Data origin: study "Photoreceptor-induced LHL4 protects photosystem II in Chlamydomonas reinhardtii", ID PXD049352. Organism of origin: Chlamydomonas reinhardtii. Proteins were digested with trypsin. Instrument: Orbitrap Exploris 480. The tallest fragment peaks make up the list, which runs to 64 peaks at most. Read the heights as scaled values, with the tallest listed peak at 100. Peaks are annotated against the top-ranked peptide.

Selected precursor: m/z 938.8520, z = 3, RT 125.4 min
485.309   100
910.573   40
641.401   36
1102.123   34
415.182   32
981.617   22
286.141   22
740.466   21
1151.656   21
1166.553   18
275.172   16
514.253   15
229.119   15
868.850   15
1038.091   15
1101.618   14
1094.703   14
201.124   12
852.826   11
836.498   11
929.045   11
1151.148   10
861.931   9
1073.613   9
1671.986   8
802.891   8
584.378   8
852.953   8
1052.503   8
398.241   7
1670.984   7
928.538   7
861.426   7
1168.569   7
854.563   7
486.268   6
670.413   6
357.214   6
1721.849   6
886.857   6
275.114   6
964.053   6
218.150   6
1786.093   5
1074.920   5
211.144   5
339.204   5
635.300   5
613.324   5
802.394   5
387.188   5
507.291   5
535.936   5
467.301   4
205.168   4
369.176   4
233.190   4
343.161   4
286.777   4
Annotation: no ion series assigned
Likeliest peptide: unassigned
Measured neutral mass: 2813.534 Da